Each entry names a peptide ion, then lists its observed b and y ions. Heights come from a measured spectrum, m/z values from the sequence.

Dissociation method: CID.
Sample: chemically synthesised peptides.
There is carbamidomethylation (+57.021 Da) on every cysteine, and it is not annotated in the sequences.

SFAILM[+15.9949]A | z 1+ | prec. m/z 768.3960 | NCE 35
679.35=100 "b6"
534.30=21 "y5"
532.31=57 "b5"
463.26=20 "y4"
419.23=23 "b4"
350.17=49 "y3"
306.14=9 "b3"
237.09=6 "y2"
235.11=2 "b2"

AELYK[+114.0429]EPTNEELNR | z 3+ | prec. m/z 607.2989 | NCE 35
972.47=3 "y8"
875.42=1 "y7"
848.41=6 "b6"
810.40=100 "y12 2+"
774.37=4 "y6"
753.86=57 "y11 2+"
719.37=9 "b5"
709.83=3 "b11 2+"
672.33=35 "y10 2+"
660.33=3 "y5"
645.30=3 "b10 2+"
580.78=3 "b9 2+"
551.26=17 "y9 2+"
531.29=5 "y4"
523.76=2 "b8 2+"
486.74=16 "y8 2+"
477.23=7 "b4"
402.25=5 "y3"
387.69=1 "y6 2+"
314.17=8 "b3"
289.16=2 "y2"
201.09=10 "b2"

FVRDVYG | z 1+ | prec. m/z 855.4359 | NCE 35
780.40=94 "b6"
708.37=15 "y6"
617.34=27 "b5"
609.30=21 "y5"
518.27=100 "b4"
453.20=4 "y4"
403.25=42 "b3"
247.14=3 "b2"

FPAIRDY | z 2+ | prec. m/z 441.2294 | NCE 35
734.38=13 "y6"
637.33=45 "y5"
566.29=8 "y4"
453.21=5 "y3"
429.25=2 "b4"
367.70=100 "y6 2+"
350.69=4 "b6 2+"
319.17=2 "y5 2+"
316.17=3 "b3"
245.13=12 "b2"

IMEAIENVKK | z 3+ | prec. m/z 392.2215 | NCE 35
617.36=2 "y5"
558.30=2 "b5"
531.29=51 "y9 2+"
488.32=3 "y4"
465.77=100 "y8 2+"
445.21=2 "b4"
401.25=6 "y7 2+"
374.17=7 "b3"
365.73=3 "y6 2+"
309.18=1 "y5 2+"
245.13=13 "b2"

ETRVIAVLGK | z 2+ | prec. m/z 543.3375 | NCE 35
939.56=17 "b9"
882.54=35 "b8"
855.58=1 "y8"
769.46=32 "b7"
699.48=3 "y7"
670.39=8 "b6"
600.41=3 "y6"
599.35=4 "b5"
487.32=6 "y5"
486.27=3 "b4"
478.82=100 "y9 2+"
470.28=2 "b9 2+"
416.29=3 "y4"
387.20=2 "b3"
317.22=14 "y3"
204.13=14 "y2"

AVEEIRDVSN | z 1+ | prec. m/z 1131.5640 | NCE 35
999.51=100 "b9"
961.46=5 "y8"
912.48=32 "b8"
832.42=43 "y7"
813.41=96 "b7"
703.37=83 "y6"
698.38=39 "b6"
590.29=6 "y5"
542.28=7 "b5"
429.20=8 "b4"

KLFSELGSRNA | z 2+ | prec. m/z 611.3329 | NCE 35
1093.56=49 "y10"
1018.57=3 "b9"
980.48=100 "y9"
862.47=3 "b8"
833.41=53 "y8"
775.43=5 "b7"
746.38=19 "y7"
718.41=20 "b6"
617.34=29 "y6"
605.33=6 "b5"
566.81=20 "b10 2+"
547.29=2 "y10 2+"
509.79=20 "b9 2+"
504.25=53 "y5"
476.29=4 "b4"
447.23=11 "y4"
389.25=7 "b3"
360.20=4 "y3"
242.19=7 "b2"

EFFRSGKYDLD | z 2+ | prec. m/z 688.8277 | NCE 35
1130.53=20 "b9"
1100.54=15 "y9"
1015.50=35 "b8"
953.47=8 "y8"
852.44=77 "b7"
797.37=15 "y7"
724.34=35 "b6"
710.34=8 "y6"
667.32=43 "b5"
653.31=27 "y5"
624.31=70 "y10 2+"
622.31=52 "b10 2+"
580.29=35 "b4"
565.77=100 "b9 2+"
550.77=22 "y9 2+"
525.22=25 "y4"
508.25=43 "b8 2+"
477.24=5 "y8 2+"
426.72=5 "b7 2+"
424.19=40 "b3"
362.16=8 "y3"
277.12=15 "b2"
247.13=20 "y2"

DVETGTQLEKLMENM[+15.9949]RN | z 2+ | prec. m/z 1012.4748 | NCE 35
1474.71=12 "b13"
1421.69=6 "y11"
1345.67=12 "b12"
1293.63=12 "y10"
1214.63=16 "b11"
1180.54=19 "y9"
1101.54=3 "b10"
1051.50=19 "y8"
973.45=22 "b9"
954.96=100 "y16 2+"
946.45=34 "b16 2+"
923.41=53 "y7"
905.43=19 "y15 2+"
868.40=16 "b15 2+"
844.40=9 "b8"
840.91=38 "y14 2+"
810.32=25 "y6"
790.38=9 "y13 2+"
711.35=3 "y11 2+"
679.28=12 "y5"
550.24=12 "y4"

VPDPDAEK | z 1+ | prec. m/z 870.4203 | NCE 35
771.35=6 "y7"
724.31=24 "b7"
674.30=6 "y6"
595.27=17 "b6"
559.27=100 "y5"
524.24=8 "b5"
462.22=6 "y4"
347.19=11 "y3"